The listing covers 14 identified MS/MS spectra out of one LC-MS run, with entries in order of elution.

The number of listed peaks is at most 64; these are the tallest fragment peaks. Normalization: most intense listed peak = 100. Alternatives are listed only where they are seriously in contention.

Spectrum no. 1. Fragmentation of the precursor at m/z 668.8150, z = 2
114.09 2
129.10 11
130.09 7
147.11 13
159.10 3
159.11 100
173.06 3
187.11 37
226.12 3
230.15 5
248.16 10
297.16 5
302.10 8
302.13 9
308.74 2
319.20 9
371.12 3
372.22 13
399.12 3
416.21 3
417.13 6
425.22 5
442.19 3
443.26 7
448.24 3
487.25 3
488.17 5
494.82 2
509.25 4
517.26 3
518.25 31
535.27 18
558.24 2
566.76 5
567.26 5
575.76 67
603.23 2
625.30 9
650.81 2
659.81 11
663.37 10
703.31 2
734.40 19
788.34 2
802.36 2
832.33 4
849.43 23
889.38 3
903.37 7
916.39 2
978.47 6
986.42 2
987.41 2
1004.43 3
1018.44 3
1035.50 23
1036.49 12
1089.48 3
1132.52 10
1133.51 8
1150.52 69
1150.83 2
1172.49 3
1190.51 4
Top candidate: SVDGEDAKSEATK
Estimated confidence: confident
Calculated mass: 1335.6154 Da | Matched intensity: 85%
Ion assignments: 147.11: y1, 248.16: y2, 319.20: y3, 448.24: y4, 535.27: y5, 663.37: y6, 734.40: y7, 849.43: y8, 425.22: y8^2, 978.47: y9, 1035.50: y10, 518.25: y10^2, 1150.52: y11, 575.76: y11^2, 625.30: y12^2, 187.11: b2, 302.13: b3, 603.23: b6, 802.36: b8, 889.38: b9, 1018.44: b10, 1089.48: b11, 1190.51: b12, 129.10: y1-H2O, 130.09: y1-NH3, 230.15: y2-H2O, 517.26: y5-H2O, 416.21: y8-H2O^2, 509.25: y10-H2O^2, 1132.52: y11-H2O, 1133.51: y11-NH3, 566.76: y11-H2O^2, 567.26: y11-NH3^2, 1172.49: b12-H2O, 159.11: a2, 659.81: p-H2O^2, 173.06: int DG, 302.10: int DGE, 417.13: int DGED

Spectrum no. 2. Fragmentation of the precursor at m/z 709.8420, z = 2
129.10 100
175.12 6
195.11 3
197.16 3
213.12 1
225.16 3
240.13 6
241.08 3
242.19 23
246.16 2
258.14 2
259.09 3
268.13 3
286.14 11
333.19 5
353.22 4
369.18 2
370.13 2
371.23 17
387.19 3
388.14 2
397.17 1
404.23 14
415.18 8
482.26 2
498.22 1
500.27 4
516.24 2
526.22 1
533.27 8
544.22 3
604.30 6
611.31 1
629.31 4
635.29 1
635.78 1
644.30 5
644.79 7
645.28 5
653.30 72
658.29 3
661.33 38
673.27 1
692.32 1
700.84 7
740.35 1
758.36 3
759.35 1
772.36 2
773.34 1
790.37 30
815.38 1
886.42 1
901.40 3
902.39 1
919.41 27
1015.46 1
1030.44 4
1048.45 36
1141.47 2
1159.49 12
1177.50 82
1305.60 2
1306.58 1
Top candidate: IKEEEEGAEASAR
Estimated confidence: confident
Calculated mass: 1417.6685 Da | Matched intensity: 74%
Ion assignments: 175.12: y1, 246.16: y2, 333.19: y3, 404.23: y4, 533.27: y5, 604.30: y6, 661.33: y7, 790.37: y8, 919.41: y9, 1048.45: y10, 1177.50: y11, 1305.60: y12, 653.30: y12^2, 242.19: b2, 371.23: b3, 500.27: b4, 629.31: b5, 758.36: b6, 815.38: b7, 886.42: b8, 1015.46: b9, 516.24: y5-NH3, 644.30: y7-NH3, 772.36: y8-H2O, 773.34: y8-NH3, 901.40: y9-H2O, 902.39: y9-NH3, 1030.44: y10-H2O, 1159.49: y11-H2O, 644.79: y12-NH3^2, 225.16: b2-NH3, 353.22: b3-H2O, 482.26: b4-H2O, 611.31: b5-H2O, 740.35: b6-H2O, 700.84: p-H2O^2, 240.13: int KE-H2O, 241.08: int EE-H2O, 258.14: int KE, 259.09: int EE, 370.13: int EEE-H2O, 388.14: int EEE

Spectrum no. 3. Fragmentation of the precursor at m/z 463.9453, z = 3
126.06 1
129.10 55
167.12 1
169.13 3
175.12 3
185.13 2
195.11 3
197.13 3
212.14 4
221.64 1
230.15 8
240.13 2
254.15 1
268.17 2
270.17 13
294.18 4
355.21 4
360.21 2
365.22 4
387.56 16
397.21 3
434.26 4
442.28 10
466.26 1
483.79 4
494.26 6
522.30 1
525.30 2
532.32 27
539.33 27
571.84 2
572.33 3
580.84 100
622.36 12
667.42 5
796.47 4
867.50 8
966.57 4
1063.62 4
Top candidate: TKPPVAEKPPVAR
Estimated confidence: confident
Calculated mass: 1388.8140 Da | Matched intensity: 82%
Ion assignments: 175.12: y1, 442.28: y4, 221.64: y4^2, 539.33: y5, 270.17: y5^2, 667.42: y6, 796.47: y7, 867.50: y8, 434.26: y8^2, 966.57: y9, 483.79: y9^2, 1063.62: y10, 532.32: y10^2, 355.21: y10^3, 580.84: y11^2, 387.56: y11^3, 230.15: b2, 522.30: y5-NH3, 571.84: y11-H2O^2, 572.33: y11-NH3^2, 212.14: b2-H2O, 466.26: b9-NH3^2, 167.12: int PP-CO, 169.13: int PV-CO, 195.11: int PP, 197.13: int PV, 268.17: int PVA, 294.18: int PPV, 365.22: int PPVA, 397.21: int PVAE, 494.26: int PPVAE, 525.30: int PVAEK, 622.36: int PPVAEK

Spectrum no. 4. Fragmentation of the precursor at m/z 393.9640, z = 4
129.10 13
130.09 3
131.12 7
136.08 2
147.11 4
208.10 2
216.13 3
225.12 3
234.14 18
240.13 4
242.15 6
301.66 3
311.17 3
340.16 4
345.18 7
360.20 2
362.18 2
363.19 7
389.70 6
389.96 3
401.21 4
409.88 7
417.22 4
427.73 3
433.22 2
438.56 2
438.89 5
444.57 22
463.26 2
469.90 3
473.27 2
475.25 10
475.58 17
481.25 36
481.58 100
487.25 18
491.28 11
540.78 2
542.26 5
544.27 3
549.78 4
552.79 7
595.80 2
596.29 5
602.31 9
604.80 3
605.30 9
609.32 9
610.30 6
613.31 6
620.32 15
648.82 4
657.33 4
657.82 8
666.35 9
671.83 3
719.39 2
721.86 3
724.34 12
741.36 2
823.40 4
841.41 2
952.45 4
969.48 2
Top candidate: LQNIRDNVEKESK
Estimated confidence: confident
Calculated mass: 1571.8267 Da | Matched intensity: 39%
Ion assignments: 147.11: y1, 234.14: y2, 363.19: y3, 491.28: y4, 620.32: y5, 719.39: y6, 360.20: y6^2, 417.22: y7^2, 552.79: y9^2, 609.32: y10^2, 666.35: y11^2, 444.57: y11^3, 487.25: y12^3, 242.15: b2, 427.73: b7^2, 129.10: y1-H2O, 130.09: y1-NH3, 216.13: y2-H2O, 345.18: y3-H2O, 473.27: y4-H2O, 602.31: y5-H2O, 301.66: y5-H2O^2, 544.27: y9-NH3^2, 721.86: y12-NH3^2, 225.12: b2-NH3, 389.70: p-NH3^4

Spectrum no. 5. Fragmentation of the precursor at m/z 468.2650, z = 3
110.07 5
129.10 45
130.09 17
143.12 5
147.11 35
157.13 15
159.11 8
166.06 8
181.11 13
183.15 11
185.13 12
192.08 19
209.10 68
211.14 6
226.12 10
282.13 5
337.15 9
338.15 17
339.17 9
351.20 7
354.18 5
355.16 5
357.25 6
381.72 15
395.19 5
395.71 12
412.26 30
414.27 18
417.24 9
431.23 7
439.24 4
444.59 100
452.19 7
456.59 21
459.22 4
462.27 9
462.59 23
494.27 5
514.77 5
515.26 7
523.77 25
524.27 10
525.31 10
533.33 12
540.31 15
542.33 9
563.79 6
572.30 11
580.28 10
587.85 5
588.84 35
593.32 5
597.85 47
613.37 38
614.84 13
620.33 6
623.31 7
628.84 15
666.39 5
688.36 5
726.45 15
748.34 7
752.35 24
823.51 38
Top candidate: AHENKPLAQGPLK
Estimated confidence: confident
Calculated mass: 1401.7728 Da | Matched intensity: 77%
Ion assignments: 147.11: y1, 357.25: y3, 414.27: y4, 542.33: y5, 613.37: y6, 726.45: y7, 823.51: y8, 412.26: y8^2, 533.33: y10^2, 597.85: y11^2, 444.59: y12^3, 209.10: b2, 338.15: b3, 452.19: b4, 580.28: b5, 339.17: b6^2, 395.71: b7^2, 431.23: b8^2, 523.77: b10^2, 572.30: b11^2, 628.84: b12^2, 129.10: y1-H2O, 130.09: y1-NH3, 525.31: y5-NH3, 588.84: y11-H2O^2, 282.13: b5-NH3^2, 514.77: b10-H2O^2, 515.26: b10-NH3^2, 563.79: b11-NH3^2, 620.33: b12-NH3^2, 181.11: a2, 462.27: p-H2O^3, 462.59: p-NH3^3, 157.13: int LA-CO, 183.15: int PL-CO, 185.13: int LA, 211.14: int PL, 354.18: int AQGP, 110.07: Imm-H

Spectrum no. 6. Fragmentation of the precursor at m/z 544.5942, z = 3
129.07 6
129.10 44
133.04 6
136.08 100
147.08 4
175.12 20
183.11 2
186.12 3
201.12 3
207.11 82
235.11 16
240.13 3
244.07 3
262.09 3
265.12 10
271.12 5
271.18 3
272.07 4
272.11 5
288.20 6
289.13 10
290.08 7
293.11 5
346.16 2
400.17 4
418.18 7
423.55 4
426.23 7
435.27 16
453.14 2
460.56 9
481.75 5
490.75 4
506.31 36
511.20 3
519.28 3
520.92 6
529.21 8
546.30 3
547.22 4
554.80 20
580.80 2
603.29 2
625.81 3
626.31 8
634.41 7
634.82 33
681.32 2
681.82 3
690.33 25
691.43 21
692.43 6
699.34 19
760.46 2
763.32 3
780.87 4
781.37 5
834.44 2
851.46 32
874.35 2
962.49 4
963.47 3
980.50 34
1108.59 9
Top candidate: AYEC(cam)KEC(cam)GKAFIR
Estimated confidence: confident
Calculated mass: 1630.7596 Da | Matched intensity: 80%
Ion assignments: 175.12: y1, 288.20: y2, 435.27: y3, 506.31: y4, 634.41: y5, 851.46: y7, 426.23: y7^2, 980.50: y8, 490.75: y8^2, 1108.59: y9, 554.80: y9^2, 634.82: y10^2, 423.55: y10^3, 699.34: y11^2, 780.87: y12^2, 520.92: y12^3, 235.11: b2, 271.18: y2-NH3, 834.44: y7-NH3, 962.49: y8-H2O, 963.47: y8-NH3, 481.75: y8-H2O^2, 625.81: y10-H2O^2, 626.31: y10-NH3^2, 690.33: y11-H2O^2, 207.11: a2, 186.12: int GK, 262.09: int EC(cam)-CO, 265.12: int YE-CO, 272.07: int EC(cam)-H2O, 289.13: int C(cam)K, 290.08: int EC(cam), 293.11: int YE, 346.16: int C(cam)GK, 400.17: int EC(cam)K-H2O, 418.18: int EC(cam)K, 453.14: int YEC(cam), 547.22: int EC(cam)KE, 133.04: Imm-C(cam), 136.08: Imm-Y, 781.37: y12^2 isotope

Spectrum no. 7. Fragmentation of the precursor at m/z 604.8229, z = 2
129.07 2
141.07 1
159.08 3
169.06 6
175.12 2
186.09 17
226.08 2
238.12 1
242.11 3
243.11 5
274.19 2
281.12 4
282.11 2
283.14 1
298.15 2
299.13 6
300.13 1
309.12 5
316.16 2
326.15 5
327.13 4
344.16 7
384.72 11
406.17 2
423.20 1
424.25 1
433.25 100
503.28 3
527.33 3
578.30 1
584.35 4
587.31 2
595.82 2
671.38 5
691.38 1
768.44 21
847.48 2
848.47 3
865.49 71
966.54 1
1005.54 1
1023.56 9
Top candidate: GQGTPPSGPGVVR
Estimated confidence: confident
Calculated mass: 1207.6309 Da | Matched intensity: 92%
Ion assignments: 175.12: y1, 274.19: y2, 527.33: y5, 584.35: y6, 671.38: y7, 768.44: y8, 384.72: y8^2, 865.49: y9, 433.25: y9^2, 966.54: y10, 1023.56: y11, 186.09: b2, 243.11: b3, 344.16: b4, 847.48: y9-H2O, 848.47: y9-NH3, 424.25: y9-H2O^2, 1005.54: y11-H2O, 503.28: y11-H2O^2, 169.06: b2-NH3, 226.08: b3-NH3, 326.15: b4-H2O, 327.13: b4-NH3, 423.20: b5-H2O, 316.16: a4, 595.82: p-H2O^2, 141.07: int GT-H2O, 159.08: int GT, 242.11: int PSG, 299.13: int SGPG

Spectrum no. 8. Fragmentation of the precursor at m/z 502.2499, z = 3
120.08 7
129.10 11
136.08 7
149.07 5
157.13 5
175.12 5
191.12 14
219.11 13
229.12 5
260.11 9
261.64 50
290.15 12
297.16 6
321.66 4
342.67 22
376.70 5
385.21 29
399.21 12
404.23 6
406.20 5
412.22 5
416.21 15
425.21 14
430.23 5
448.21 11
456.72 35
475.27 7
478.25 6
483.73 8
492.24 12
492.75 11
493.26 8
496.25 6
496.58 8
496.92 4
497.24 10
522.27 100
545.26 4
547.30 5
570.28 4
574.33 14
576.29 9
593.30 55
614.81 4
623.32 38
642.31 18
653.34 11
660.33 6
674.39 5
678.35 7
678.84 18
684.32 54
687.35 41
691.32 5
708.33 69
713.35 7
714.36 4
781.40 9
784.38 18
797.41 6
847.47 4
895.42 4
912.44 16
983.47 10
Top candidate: MQRPGNIDAPSYR
Estimated confidence: confident
Calculated mass: 1503.7252 Da | Matched intensity: 70%
Ion assignments: 175.12: y1, 425.21: y3, 522.27: y4, 261.64: y4^2, 593.30: y5, 297.16: y5^2, 708.33: y6, 623.32: y11^2, 687.35: y12^2, 260.11: b2, 416.21: b3, 570.28: b5, 684.32: b6, 342.67: b6^2, 797.41: b7, 399.21: b7^2, 912.44: b8, 456.72: b8^2, 983.47: b9, 492.24: b9^2, 614.81: y11-NH3^2, 678.35: y12-H2O^2, 678.84: y12-NH3^2, 895.42: b8-NH3, 448.21: b8-NH3^2, 483.73: b9-NH3^2, 496.25: p-H2O^3, 496.58: p-NH3^3, 229.12: int ID, 497.24: int PGNID, 136.08: Imm-Y

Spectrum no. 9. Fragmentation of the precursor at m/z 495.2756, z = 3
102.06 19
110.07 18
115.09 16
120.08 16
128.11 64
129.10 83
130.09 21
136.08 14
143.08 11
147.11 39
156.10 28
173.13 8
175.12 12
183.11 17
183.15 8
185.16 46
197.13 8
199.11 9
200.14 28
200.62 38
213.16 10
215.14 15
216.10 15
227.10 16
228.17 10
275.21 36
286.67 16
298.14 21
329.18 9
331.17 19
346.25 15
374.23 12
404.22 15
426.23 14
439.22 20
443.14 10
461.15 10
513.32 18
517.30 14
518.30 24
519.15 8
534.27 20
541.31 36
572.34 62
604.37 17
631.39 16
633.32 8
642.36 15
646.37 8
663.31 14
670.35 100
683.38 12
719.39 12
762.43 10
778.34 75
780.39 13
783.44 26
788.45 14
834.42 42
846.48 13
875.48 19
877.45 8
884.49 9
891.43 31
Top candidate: SRSPLELEPEAKK
Estimated confidence: confident
Calculated mass: 1482.8042 Da | Matched intensity: 40%
Ion assignments: 147.11: y1, 275.21: y2, 346.25: y3, 572.34: y5, 286.67: y5^2, 331.17: b3, 541.31: b5, 670.35: b6, 783.44: b7, 129.10: y1-H2O, 130.09: y1-NH3, 683.38: y6-H2O, 513.32: a5, 642.36: a6, 298.14: int PEA, 329.18: int EAK, 426.23: int PEAK, 102.06: Imm-E

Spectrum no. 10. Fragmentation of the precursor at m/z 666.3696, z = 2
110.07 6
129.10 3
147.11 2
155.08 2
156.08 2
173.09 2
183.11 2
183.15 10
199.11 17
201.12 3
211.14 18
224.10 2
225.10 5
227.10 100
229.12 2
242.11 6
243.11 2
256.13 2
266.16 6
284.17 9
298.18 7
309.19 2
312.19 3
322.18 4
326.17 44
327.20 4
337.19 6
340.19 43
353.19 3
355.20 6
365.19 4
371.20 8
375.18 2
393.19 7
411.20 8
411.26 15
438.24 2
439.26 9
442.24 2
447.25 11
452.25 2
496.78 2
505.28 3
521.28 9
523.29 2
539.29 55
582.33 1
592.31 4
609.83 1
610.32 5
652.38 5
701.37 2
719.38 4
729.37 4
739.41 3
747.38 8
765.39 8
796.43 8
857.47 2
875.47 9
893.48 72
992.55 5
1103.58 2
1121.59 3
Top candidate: IPEVPGSLPASHK
Estimated confidence: confident
Calculated mass: 1330.7245 Da | Matched intensity: 88%
Ion assignments: 147.11: y1, 284.17: y2, 371.20: y3, 442.24: y4, 539.29: y5, 652.38: y6, 739.41: y7, 796.43: y8, 893.48: y9, 447.25: y9^2, 992.55: y10, 496.78: y10^2, 1121.59: y11, 609.83: y12^2, 211.14: b2, 340.19: b3, 439.26: b4, 129.10: y1-H2O, 266.16: y2-H2O, 353.19: y3-H2O, 521.28: y5-H2O, 875.47: y9-H2O, 438.24: y9-H2O^2, 1103.58: y11-H2O, 322.18: b3-H2O, 183.15: a2, 312.19: a3, 411.26: a4, 155.08: int PG, 183.11: int SL-H2O, 199.11: int PE-CO, 201.12: int SL, 224.10: int PGS-H2O, 225.10: int SH, 227.10: int PE, 229.12: int EV, 242.11: int PGS, 256.13: int PAS, 298.18: int SLP, 326.17: int PEV, 355.20: int PGSL, 393.19: int PASH, 452.25: int PGSLP, 523.29: int PGSLPA, 110.07: Imm-H

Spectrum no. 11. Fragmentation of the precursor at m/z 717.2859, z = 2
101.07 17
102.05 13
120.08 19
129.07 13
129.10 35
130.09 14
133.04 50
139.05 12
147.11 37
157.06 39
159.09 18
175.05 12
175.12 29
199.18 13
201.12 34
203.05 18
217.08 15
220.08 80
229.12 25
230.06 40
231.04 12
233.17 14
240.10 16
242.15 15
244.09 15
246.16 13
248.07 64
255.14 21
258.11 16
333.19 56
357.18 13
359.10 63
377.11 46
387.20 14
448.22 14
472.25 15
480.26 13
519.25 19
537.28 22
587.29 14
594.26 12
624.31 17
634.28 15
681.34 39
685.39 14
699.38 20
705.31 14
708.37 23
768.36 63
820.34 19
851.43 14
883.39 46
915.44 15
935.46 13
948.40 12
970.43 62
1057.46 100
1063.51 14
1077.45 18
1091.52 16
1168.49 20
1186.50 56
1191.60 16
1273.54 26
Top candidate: C(cam)SESSDSGSGFWK
Estimated confidence: confident
Calculated mass: 1432.5565 Da | Matched intensity: 61%
Ion assignments: 147.11: y1, 333.19: y2, 480.26: y3, 537.28: y4, 624.31: y5, 681.34: y6, 768.36: y7, 883.39: y8, 970.43: y9, 1057.46: y10, 1186.50: y11, 1273.54: y12, 248.07: b2, 377.11: b3, 129.10: y1-H2O, 130.09: y1-NH3, 1168.49: y11-H2O, 230.06: b2-H2O, 359.10: b3-H2O, 133.04: a1, 220.08: a2, 217.08: int SE, 102.05: Imm-E, 120.08: Imm-F, 159.09: Imm-W

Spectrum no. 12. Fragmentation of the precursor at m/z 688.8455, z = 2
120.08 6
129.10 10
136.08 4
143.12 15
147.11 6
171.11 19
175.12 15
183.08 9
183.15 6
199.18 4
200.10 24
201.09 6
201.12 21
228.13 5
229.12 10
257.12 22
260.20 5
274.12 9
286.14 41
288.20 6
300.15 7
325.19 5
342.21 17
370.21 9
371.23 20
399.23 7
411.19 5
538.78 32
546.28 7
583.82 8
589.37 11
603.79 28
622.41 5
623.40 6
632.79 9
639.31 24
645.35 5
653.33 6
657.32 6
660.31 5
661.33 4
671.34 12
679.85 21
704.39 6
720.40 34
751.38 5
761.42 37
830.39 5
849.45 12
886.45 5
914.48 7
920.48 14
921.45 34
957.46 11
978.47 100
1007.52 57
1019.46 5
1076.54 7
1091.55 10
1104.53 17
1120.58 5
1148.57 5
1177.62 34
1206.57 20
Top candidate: VADLGC(cam)GDTSLLR
Estimated confidence: confident
Calculated mass: 1375.6766 Da | Matched intensity: 47%
Ion assignments: 175.12: y1, 288.20: y2, 589.37: y5, 704.39: y6, 761.42: y7, 921.45: y8, 978.47: y9, 1091.55: y10, 546.28: y10^2, 1206.57: y11, 603.79: y11^2, 639.31: y12^2, 171.11: b2, 286.14: b3, 399.23: b4, 143.12: a2, 371.23: a4, 201.12: int SL, 229.12: int DL, 300.15: int ADL

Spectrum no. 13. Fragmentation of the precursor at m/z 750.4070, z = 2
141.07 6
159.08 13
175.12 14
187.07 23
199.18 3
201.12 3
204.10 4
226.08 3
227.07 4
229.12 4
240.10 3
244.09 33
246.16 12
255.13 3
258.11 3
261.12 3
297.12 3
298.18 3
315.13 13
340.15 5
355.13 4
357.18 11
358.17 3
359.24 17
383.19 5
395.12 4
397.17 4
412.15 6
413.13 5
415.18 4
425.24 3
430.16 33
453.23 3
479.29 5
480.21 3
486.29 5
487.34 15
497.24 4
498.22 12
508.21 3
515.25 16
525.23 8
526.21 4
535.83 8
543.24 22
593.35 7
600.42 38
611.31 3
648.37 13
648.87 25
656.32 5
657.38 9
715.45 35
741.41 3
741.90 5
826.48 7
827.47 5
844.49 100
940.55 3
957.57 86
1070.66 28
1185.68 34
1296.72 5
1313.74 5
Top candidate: GEQDLIEDLKLAR
Estimated confidence: confident
Calculated mass: 1498.7991 Da | Matched intensity: 88%
Ion assignments: 175.12: y1, 246.16: y2, 359.24: y3, 487.34: y4, 600.42: y5, 715.45: y6, 844.49: y7, 957.57: y8, 479.29: y8^2, 1070.66: y9, 535.83: y9^2, 1185.68: y10, 593.35: y10^2, 1313.74: y11, 657.38: y11^2, 187.07: b2, 315.13: b3, 430.16: b4, 543.24: b5, 656.32: b6, 826.48: y7-H2O, 827.47: y7-NH3, 940.55: y8-NH3, 1296.72: y11-NH3, 648.37: y11-H2O^2, 648.87: y11-NH3^2, 297.12: b3-H2O, 412.15: b4-H2O, 413.13: b4-NH3, 525.23: b5-H2O, 526.21: b5-NH3, 159.08: a2, 515.25: a5, 741.41: p-H2O^2, 741.90: p-NH3^2, 201.12: int DL-CO, 229.12: int DL, 240.10: int EQ-H2O, 244.09: int QD, 258.11: int EQ, 357.18: int QDL

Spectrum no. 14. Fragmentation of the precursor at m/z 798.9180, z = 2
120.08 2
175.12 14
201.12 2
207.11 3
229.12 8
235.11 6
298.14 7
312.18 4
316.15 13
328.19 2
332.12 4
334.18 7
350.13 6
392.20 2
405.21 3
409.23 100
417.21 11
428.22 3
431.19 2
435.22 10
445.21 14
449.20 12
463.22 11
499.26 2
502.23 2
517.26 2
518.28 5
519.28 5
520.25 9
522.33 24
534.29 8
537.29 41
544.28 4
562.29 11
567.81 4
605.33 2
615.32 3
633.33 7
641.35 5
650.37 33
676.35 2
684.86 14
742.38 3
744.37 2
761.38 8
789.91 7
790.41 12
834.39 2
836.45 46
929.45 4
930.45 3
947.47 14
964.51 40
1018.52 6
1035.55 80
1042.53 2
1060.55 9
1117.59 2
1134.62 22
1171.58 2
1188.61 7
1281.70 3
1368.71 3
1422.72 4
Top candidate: LDSFVAQWLQPHR
Estimated confidence: confident
Calculated mass: 1595.8209 Da | Matched intensity: 91%
Ion assignments: 175.12: y1, 312.18: y2, 409.23: y3, 537.29: y4, 650.37: y5, 836.45: y6, 964.51: y7, 1035.55: y8, 518.28: y8^2, 1134.62: y9, 567.81: y9^2, 641.35: y10^2, 1368.71: y11, 684.86: y11^2, 742.38: y12^2, 229.12: b2, 316.15: b3, 463.22: b4, 562.29: b5, 633.33: b6, 761.38: b7, 947.47: b8, 1060.55: b9, 1188.61: b10, 1422.72: b12, 392.20: y3-NH3, 519.28: y4-H2O, 1018.52: y8-NH3, 1117.59: y9-NH3, 676.35: y11-NH3^2, 298.14: b3-H2O, 445.21: b4-H2O, 544.28: b5-H2O, 615.32: b6-H2O, 929.45: b8-H2O, 1042.53: b9-H2O, 1171.58: b10-NH3, 201.12: a2, 435.22: a4, 534.29: a5, 605.33: a6, 789.91: p-H2O^2, 790.41: p-NH3^2, 207.11: int SF-CO, 235.11: int SF, 332.12: int DSF-H2O, 334.18: int SFV, 350.13: int DSF, 405.21: int SFVA, 449.20: int DSFV, 499.26: int AQWL, 120.08: Imm-F

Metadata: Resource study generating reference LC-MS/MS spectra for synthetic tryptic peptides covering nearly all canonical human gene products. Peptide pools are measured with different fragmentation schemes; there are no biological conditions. Experimental condition: run type: standard. Which fragmentation method? HCD. Sample: chemically synthesised peptides.